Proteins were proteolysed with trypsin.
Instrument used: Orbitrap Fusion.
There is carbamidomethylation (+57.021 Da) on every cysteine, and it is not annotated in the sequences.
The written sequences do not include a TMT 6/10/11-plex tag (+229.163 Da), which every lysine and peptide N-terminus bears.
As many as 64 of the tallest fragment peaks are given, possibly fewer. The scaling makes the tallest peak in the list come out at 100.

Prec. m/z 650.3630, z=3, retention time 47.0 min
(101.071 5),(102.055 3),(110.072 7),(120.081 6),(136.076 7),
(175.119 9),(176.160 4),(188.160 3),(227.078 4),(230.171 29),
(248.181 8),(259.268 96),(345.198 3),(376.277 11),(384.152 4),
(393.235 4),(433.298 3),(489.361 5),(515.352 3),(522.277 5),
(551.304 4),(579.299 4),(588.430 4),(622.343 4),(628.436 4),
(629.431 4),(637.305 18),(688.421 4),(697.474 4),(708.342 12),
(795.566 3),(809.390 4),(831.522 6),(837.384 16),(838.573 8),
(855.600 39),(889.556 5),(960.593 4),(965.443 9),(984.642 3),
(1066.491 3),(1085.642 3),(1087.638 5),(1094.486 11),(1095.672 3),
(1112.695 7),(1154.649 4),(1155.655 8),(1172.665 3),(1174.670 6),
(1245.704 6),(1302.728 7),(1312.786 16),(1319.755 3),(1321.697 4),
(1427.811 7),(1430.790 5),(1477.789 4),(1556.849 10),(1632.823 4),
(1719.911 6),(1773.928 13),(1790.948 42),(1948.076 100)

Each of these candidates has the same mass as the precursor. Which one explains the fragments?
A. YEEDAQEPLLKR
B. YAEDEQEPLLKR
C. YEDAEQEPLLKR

C, that is, YEDAEQEPLLKR.

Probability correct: 99%
Fragment matches: 175.12 is y1 | 855.60 is y5 | 984.64 is y6 | 1112.70 is y7 | 1312.79 is y9 | 1427.81 is y10 | 1556.85 is y11 | 393.24 is b1 | 522.28 is b2 | 637.31 is b3 | 708.34 is b4 | 837.38 is b5 | 965.44 is b6 | 1094.49 is b7 | 515.35 is y2-NH3 | 628.44 is y3-NH3 | 838.57 is y5-NH3 | 1095.67 is y7-NH3 | 809.39 is a5 | 1066.49 is a7 | 101.07 is Q immonium | 102.06 is E immonium | 136.08 is Y immonium | 230.17 is tag ion